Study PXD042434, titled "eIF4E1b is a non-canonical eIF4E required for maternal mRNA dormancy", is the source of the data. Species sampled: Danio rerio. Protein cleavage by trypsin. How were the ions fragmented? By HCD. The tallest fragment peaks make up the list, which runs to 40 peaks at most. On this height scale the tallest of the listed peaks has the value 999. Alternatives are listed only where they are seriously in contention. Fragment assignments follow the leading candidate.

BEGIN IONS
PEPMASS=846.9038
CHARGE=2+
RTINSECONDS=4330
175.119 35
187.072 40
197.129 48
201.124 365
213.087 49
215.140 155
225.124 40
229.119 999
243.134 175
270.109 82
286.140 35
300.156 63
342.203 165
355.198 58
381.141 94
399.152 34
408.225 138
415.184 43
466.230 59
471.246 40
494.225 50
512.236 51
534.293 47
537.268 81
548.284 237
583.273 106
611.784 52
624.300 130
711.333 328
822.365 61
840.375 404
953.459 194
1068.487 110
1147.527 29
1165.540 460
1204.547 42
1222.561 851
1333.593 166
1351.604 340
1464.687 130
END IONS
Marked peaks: y4 at 408.225, y5 +E at 537.268, y6 +S at 624.300, y7 +S at 711.333, y8 +E at 840.375, y9 +I at 953.459, y10 +D at 1068.487, y11 +P at 1165.540, y11 2+ at 583.273, y12 +G at 1222.561, y12 2+ at 611.784, y13 +E at 1351.604, y14 +I at 1464.687, b2 +VE at 229.119, b3 +I at 342.203, b4 +E at 471.246, y8-H2O at 822.365, y11-H2O at 1147.527, y12-H2O at 1204.547, y13-H2O at 1333.593, a2 at 201.124, int EG at 187.072, int PD at 213.087, int EI-CO at 215.140, int EI-H2O at 225.124, int EI at 243.134, int GPD at 270.109, int IEG at 300.156, int EGPD at 399.152
Best candidate: VEIEGPDIESSEGGFK - 99%
Error: +2.4 ppm; Bonds covered: 11 of 15; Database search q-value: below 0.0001; Precursor neutral mass: 1691.793 Da